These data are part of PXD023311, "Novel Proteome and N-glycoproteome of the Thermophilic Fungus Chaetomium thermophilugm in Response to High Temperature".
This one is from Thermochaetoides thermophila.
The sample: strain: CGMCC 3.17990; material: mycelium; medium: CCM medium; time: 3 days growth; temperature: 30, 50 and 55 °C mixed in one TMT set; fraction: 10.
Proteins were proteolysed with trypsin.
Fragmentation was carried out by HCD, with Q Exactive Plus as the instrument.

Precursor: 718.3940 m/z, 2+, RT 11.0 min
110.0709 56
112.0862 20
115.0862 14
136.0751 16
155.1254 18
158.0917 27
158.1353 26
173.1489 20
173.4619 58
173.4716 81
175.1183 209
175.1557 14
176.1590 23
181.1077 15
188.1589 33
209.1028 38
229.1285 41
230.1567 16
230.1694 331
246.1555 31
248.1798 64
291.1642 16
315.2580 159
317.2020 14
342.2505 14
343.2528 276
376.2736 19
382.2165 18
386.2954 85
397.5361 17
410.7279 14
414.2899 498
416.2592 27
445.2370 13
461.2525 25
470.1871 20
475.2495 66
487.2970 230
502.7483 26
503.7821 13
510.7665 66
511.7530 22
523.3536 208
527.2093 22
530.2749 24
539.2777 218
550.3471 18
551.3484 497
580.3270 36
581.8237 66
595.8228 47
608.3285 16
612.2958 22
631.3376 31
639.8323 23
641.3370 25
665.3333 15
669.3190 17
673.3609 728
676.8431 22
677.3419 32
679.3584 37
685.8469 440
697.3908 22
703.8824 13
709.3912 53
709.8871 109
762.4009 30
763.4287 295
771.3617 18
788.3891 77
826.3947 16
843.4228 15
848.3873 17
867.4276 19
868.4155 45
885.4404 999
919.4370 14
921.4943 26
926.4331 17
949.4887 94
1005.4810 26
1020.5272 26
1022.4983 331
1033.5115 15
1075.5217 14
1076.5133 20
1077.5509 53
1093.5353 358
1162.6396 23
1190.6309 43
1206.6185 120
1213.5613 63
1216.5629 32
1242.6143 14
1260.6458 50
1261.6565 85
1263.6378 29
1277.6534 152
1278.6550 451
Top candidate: (+229.16)-LAHPDGEAGIAR, confident, 99%
Chemical formula: C59[13C]4H103N18[15N]O19
Monoisotopic mass: 1434.7782 Da
Bonds covered: 11 of 11
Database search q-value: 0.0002
From protein: L-lactate dehydrogenase (cytochrome) (CTHT_0003700, G0RZP5)
Observed mass: 1434.773 Da
Stretches of unproven order: none
Fragment ions: {"175.1183": "y1", "246.1555": "y2", "416.2592": "y4", "487.2970": "y5", "673.3609": "y7", "788.3891": "y8", "885.4404": "y9", "1022.4983": "y10", "511.7530": "y10²⁺", "1093.5353": "y11", "343.2528": "b1", "414.2899": "b2", "551.3484": "b3", "763.4287": "b5", "410.7279": "b6²⁺", "949.4887": "b7", "475.2495": "b7²⁺", "1020.5272": "b8", "510.7665": "b8²⁺", "1077.5509": "b9", "539.2777": "b9²⁺", "1190.6309": "b10", "595.8228": "b10²⁺", "631.3376": "b11²⁺", "158.0917": "y1-NH3", "229.1285": "y2-NH3", "771.3617": "y8-NH3", "867.4276": "y9-H2O", "868.4155": "y9-NH3", "502.7483": "y10-H2O²⁺", "1075.5217": "y11-H2O", "1076.5133": "y11-NH3", "530.2749": "b9-H2O²⁺", "315.2580": "a1", "386.2954": "a2", "523.3536": "a3", "921.4943": "a7", "1162.6396": "a10", "709.3912": "precursor-H2O²⁺", "709.8871": "precursor-NH3²⁺", "181.1077": "int(AH-CO)", "209.1028": "int(AH)", "470.1871": "int(PDGEA)", "527.2093": "int(PDGEAG)", "110.0709": "imm. H", "112.0862": "imm. R-NH3", "230.1694": "intact tag"}